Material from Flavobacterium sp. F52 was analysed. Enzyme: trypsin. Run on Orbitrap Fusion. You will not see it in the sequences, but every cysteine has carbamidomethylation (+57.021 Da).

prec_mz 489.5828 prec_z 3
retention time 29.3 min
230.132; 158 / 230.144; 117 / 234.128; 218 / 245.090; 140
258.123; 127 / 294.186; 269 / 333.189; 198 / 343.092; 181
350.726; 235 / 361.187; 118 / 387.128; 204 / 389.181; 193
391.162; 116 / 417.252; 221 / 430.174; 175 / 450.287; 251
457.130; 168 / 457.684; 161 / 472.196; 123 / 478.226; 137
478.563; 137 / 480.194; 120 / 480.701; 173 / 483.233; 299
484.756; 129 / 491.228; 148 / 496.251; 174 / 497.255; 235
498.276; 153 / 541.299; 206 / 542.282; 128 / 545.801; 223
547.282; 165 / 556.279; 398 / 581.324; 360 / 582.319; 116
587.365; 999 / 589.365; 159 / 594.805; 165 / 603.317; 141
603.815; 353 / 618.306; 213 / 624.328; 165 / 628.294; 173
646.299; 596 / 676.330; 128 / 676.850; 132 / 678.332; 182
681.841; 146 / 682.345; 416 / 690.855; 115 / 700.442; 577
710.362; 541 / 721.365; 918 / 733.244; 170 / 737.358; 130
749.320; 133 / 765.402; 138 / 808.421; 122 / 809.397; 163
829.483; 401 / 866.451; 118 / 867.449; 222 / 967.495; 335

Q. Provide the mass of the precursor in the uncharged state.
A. The m/z less the proton mass (1.00728), all multiplied by 3, is 1465.727 Da.

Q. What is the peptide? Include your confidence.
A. NFDNFELVANKR, confident, 99%

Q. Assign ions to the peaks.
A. 245.090 = b2-NH3, 294.186 = y5^2, 350.726 = y6^2, 391.162 = int NFE, 417.252 = y3, 545.801 = y9^2, 587.365 = y5, 594.805 = y10-NH3^2, 603.317 = y10^2, 676.850 = y11^2, 700.442 = y6, 829.483 = y7

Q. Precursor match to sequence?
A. Calculated m/z 489.5844 implies an error of -3.3 ppm.

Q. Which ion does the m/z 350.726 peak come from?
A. m/z 350.726 is y6^2: the last 6 residues (LVANKR), charge 2+.

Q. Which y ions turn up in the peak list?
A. y3, y5, y6, y7, y9, y10 and y11.